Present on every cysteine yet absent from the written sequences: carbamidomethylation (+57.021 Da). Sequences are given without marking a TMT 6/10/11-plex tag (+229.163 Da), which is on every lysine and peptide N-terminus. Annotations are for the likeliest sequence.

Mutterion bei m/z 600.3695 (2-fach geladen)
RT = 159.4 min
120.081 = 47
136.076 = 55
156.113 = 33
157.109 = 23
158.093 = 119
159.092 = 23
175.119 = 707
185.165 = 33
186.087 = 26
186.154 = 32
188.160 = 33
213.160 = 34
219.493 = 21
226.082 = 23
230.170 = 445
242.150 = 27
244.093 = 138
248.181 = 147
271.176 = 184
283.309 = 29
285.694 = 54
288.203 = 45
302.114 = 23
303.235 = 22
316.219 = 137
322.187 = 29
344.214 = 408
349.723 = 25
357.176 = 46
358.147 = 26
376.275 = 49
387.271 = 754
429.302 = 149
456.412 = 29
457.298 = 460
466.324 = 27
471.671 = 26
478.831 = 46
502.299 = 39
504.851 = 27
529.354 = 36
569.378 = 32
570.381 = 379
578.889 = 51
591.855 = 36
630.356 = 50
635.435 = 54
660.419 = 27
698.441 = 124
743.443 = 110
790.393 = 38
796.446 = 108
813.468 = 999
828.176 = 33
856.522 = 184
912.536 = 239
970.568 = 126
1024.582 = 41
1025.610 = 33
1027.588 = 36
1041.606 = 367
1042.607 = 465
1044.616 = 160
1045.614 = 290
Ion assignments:
175.119 y1 +R
288.203 y2 +L
387.271 y3 +V
502.299 y4 +D
630.356 y5 +Q
743.443 y6 +L
856.522 y7 +L
344.214 b1 +N
457.298 b2 +L
570.381 b3 +L
698.441 b4 +Q
813.468 b5 +D
912.536 b6 +V
157.109 y1-H2O
158.093 y1-NH3
271.176 y2-NH3
796.446 b5-NH3
316.219 a1
429.302 a2
591.855 precursor-NH3²⁺
185.165 int VL-CO
213.160 int VL
242.150 int LQ
244.093 int QD
357.176 int LQD
230.170 intact tag
Match: NLLQDVLR - secure
Monoisotopic mass: 1198.7237 Da; Precursor error: +0.7 ppm; Bonds covered: 7 of 7; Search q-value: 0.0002; From protein: L-fucose kinase (FCSK, Q8N0W3); Taxon: Homo sapiens; Measured neutral mass: 1198.724 Da

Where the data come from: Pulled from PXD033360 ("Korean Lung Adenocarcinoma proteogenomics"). In terms of species, the sample is from Homo sapiens. Experimental condition: material: lung tissue; clinical group: never-smoker lung adenocarcinoma without EGFR or ALK alteration; extract: tryptic peptides, high-pH reversed-phase fraction, global proteome; fraction: 16. Protease for the digest: trypsin. Mass spectrometer: Q Exactive. Fragmentation method: HCD.